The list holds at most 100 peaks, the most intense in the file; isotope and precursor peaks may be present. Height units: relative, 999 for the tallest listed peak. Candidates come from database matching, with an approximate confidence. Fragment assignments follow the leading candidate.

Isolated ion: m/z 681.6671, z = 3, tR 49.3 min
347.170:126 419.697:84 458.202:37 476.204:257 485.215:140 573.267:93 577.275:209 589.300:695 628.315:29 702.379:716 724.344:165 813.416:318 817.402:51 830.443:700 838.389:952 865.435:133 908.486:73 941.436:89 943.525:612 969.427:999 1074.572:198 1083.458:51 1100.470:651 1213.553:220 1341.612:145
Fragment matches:
mz,ion
347.170,y3+
589.300,y5+
702.379,y6+
830.443,y7+
943.525,y8+
1074.572,y9+
577.275,b5+
724.344,b6+
838.389,b7+
419.697,b7++
969.427,b8+
485.215,b8++
1100.470,b9+
1213.553,b10+
1341.612,b11+
458.202,y4-H2O+
813.416,y7-NH3+
941.436,a8+
573.267,PDVFN internal
Putative IDs:
#1 AH[+57.0215]PDVFNMMLQILEDGR, weak, 40%
#2 AHPD[+57.0215]VFNMMLQILEDGR, very weak, 20%
#3 [+57.0215]-AHPDVFNMMLQILEDGR, very weak, 5%
#4 something else, very weak, 35%
The doubt is over which residue is modified.
Precursor neutral mass: 2041.979 Da

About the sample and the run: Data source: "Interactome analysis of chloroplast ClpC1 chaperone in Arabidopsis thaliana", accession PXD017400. The sample under study is from Arabidopsis thaliana. The sample: material: rosette leaf, StrepTactin affinity eluate. Digestion of the proteins employed trypsin. The measurements were made on Q Exactive.